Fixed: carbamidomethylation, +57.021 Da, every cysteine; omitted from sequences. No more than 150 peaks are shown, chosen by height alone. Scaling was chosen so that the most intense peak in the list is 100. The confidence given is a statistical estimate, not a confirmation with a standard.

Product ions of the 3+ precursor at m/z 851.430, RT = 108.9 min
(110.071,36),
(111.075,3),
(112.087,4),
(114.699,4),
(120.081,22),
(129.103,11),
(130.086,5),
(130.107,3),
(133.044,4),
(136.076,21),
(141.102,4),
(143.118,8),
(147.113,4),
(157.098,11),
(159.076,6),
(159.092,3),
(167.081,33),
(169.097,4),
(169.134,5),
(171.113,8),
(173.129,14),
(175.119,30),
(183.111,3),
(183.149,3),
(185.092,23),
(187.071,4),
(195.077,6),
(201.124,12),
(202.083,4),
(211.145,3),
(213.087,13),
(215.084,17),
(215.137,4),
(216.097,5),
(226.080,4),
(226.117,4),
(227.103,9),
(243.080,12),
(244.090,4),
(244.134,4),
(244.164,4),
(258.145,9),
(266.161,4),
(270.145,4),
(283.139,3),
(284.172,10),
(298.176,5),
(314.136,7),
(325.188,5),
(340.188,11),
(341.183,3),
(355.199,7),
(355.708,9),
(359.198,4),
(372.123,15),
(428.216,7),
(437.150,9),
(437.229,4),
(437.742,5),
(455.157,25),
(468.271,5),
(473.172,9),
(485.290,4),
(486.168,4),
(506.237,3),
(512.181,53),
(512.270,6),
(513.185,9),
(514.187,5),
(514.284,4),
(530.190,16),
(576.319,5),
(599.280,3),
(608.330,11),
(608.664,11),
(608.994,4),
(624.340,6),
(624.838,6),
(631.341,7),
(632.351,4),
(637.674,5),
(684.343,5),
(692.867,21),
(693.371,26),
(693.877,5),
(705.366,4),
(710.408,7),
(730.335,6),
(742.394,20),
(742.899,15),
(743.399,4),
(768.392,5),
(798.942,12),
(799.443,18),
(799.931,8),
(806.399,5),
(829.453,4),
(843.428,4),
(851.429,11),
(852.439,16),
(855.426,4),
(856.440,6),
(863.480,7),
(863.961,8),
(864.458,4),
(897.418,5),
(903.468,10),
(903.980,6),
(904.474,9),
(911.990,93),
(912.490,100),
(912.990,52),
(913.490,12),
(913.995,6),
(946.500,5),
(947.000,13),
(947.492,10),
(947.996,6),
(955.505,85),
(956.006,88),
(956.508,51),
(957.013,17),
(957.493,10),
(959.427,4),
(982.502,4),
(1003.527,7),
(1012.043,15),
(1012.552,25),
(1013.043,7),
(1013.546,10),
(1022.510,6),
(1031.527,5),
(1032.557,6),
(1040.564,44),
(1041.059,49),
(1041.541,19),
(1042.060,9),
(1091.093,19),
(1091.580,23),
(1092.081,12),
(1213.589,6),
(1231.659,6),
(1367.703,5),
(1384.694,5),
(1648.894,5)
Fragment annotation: y1 (175.119), y4 (485.290), y6 (710.408), y6 2+ (355.708), y10 2+ (624.340), y11 2+ (692.867), y12 2+ (742.394), y13 2+ (798.942), y15 2+ (911.990), y16 2+ (955.505), y17 2+ (1012.043), y18 2+ (1040.564), y19 2+ (1091.093), b2 (243.080), b3 (372.123), b4 (473.172), b5 (530.190), y4-NH3 (468.271), y6-NH3 (693.371), y7-NH3 (856.440), y11-NH3 (1367.703), y11-NH3 2+ (684.343), y15-NH3 2+ (903.468), y16-H2O 2+ (946.500), y16-NH3 2+ (947.000), y17-NH3 2+ (1003.527), b4-H2O (455.157), b5-H2O (512.181), a2 (215.084), p 3+ (851.429), internal GL-CO (143.118), internal SP-CO (157.098), internal TG (159.076), internal SP-H2O (167.081), internal GL (171.113), internal LS-CO (173.129), internal SP (185.092), internal LS (201.124), internal PQ (226.117), internal PE (227.103), internal GLS (258.145), internal QPG (283.139), internal LSP (298.176), internal SPE (314.136), internal PEI (340.188), internal GLSP (355.199), internal PEIVH (576.319), imm H (110.071), imm R-NH3 (112.087), imm F (120.081), imm Y (136.076), imm H M+1 (111.075), b5-H2O M+1 (513.185), b5-H2O M+2 (514.187), y10 2+ M+1 (624.838), y12 2+ M+1 (742.899), y12 2+ M+2 (743.399), y13 2+ M+1 (799.443), y15 2+ M+1 (912.490), y15 2+ M+2 (912.990), y15 2+ M+3 (913.490), y16 2+ M+1 (956.006), y16 2+ M+2 (956.508), y16 2+ M+3 (957.013), y17 2+ M+1 (1012.552), y18 2+ M+1 (1041.059)
Peptide matches: {"(-17.03)-QMETGLSPEIVHFNLYPQPGRR": "near certain"}
Mods: cyclisation to pyroglutamate on the N-terminus
Backbone bonds with an ion: 13 of 21
From protein: Endoplasmic reticulum mannosyl-oligosaccharide 1,2-alpha-mannosidase (MAN1B1, Q9UKM7)
Observed mass: 2551.268 Da

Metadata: Source species: Homo sapiens. Conditions of this sample: material: urine; method: Orbitrap Exploris 480, FAIMS 3 compensation voltages, 180 min gradient. Digestion was done with trypsin. The experiment used HCD for fragmentation.